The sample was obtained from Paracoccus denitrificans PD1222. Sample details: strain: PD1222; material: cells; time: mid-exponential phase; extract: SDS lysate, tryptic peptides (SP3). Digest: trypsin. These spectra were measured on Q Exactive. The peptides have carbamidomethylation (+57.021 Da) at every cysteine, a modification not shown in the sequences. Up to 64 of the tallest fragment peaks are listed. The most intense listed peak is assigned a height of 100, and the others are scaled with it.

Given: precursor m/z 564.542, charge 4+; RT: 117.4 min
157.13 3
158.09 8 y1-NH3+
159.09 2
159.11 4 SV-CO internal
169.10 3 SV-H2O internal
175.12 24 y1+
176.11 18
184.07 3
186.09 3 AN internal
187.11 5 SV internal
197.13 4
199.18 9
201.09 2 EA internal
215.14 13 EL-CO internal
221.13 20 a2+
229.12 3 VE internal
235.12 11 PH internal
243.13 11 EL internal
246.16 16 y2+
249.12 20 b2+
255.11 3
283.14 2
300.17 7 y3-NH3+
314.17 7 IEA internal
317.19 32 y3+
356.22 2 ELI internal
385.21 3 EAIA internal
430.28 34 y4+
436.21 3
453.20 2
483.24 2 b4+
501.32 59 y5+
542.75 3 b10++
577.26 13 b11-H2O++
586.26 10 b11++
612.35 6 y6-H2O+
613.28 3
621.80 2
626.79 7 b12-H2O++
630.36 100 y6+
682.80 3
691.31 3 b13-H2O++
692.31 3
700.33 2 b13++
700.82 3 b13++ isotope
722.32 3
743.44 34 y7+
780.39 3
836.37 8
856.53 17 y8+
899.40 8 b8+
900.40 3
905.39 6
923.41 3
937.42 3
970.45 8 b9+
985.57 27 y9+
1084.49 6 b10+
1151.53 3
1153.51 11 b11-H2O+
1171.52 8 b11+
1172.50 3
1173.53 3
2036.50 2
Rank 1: FTPHPDGFANSVELIEAIAAR (confidence 0.99)
Elemental formula: C102H155N27O31 | Intensity explained: 85% | Bond coverage: 15 of 20 | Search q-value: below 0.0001 | Taxon: Paracoccus denitrificans | Measured neutral mass: 2254.139 Da | Order taken from the database: F1-T2, P3-H4, P5-F8